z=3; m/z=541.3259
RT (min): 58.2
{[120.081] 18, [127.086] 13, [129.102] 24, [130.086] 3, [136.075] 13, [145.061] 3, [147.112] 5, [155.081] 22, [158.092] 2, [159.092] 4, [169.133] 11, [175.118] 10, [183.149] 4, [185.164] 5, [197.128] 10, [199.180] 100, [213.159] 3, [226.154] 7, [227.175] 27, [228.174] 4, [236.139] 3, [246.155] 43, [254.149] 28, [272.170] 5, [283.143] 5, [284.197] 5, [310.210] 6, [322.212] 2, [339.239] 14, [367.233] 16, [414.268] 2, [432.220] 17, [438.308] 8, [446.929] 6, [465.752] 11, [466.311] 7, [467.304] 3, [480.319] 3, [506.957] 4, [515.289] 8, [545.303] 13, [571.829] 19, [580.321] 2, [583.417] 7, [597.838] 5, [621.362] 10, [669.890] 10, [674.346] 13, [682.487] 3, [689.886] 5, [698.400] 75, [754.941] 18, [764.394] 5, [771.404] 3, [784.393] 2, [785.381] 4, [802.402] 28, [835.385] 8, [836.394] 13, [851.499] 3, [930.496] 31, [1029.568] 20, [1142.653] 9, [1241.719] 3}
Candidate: LLGPVLVKQELGEAR
How sure: near certain
PTMs: none | Calculated monoisotopic mass: 1620.9563 Da | Error: -0.3 ppm | Intensity explained: 77% | Cleavages seen: 13 of 14 | Protein match: Prefoldin subunit 6 (PFDN6, O15212) | Organism: Homo sapiens
Marked peaks: 127.086 = int(GP-28), 155.081 = int(GP), 158.092 = y1-17, 169.133 = int(PV-28), 175.118 = y1, 185.164 = int(VL-28), 197.128 = int(PV), 199.180 = a2, 213.159 = int(VL), 227.175 = b2, 246.155 = y2, 254.149 = int(GPV), 284.197 = b3, 310.210 = int(PVL), 367.233 = int(LGPV), 432.220 = y4, 446.929 = y12^3, 465.752 = y8^2, 480.319 = b5, 515.289 = y9^2, 545.303 = y5, 571.829 = y10^2, 621.362 = y11^2, 669.890 = y12^2, 674.346 = y6, 689.886 = y13-17^2, 698.400 = y13^2, 754.941 = y14^2, 784.393 = y7-18, 785.381 = y7-17, 802.402 = y7, 930.496 = y8, 1029.568 = y9, 1142.653 = y10, 1241.719 = y11

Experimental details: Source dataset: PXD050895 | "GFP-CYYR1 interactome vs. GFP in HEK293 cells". This sample is of Homo sapiens origin. Sample conditions: strain: HEK293; material: cell lysate; extract: GFP-Trap affinity pull-down. The protease used was trypsin. Fragmentation by HCD; spectra measured on Q Exactive HF-X.